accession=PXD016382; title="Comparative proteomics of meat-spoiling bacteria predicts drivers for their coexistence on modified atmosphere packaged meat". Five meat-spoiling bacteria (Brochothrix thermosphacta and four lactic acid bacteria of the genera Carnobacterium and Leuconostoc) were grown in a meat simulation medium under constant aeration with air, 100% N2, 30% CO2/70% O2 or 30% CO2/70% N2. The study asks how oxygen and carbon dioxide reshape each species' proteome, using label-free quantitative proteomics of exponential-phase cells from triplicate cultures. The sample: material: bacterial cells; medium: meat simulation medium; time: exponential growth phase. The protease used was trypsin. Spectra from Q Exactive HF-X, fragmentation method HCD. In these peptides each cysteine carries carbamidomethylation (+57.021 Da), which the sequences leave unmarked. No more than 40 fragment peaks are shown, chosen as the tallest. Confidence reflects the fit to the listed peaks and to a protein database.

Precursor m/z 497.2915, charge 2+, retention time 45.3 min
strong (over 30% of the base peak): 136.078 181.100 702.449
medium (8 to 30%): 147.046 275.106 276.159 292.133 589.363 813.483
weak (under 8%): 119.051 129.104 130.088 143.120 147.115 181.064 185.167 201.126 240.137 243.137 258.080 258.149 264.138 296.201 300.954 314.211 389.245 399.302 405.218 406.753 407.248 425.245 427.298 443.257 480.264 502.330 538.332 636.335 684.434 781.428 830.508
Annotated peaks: y1 = 147.115, y2 = 276.159, y3 = 389.245, y4 = 502.330, y5 = 589.363, y6 = 702.449, y7 = 830.508, b2 = 292.133, b3 = 405.218, y1-H2O = 129.104, y1-NH3 = 130.088, y2-H2O = 258.149, y6-H2O = 684.434, y7-NH3 = 813.483, y7-H2O++ = 406.753, y7-NH3++ = 407.248, b2-NH3 = 275.106, a2 = 264.138, int LS = 201.126, int IE = 243.137, int LSL-H2O = 296.201, int LSL = 314.211, int LSLI = 427.298, int SLIE = 443.257, imm Y = 136.078
Shortlist:
  YQLSLIEK: almost certain, 99%
Monoisotopic mass: 992.5542 Da
Matched intensity: 80%
Protein: Chorismate mutase (CKN69_04955, A0A5F0MFP6)
Measured neutral mass: 992.568 Da
Residues the ladder does not order: none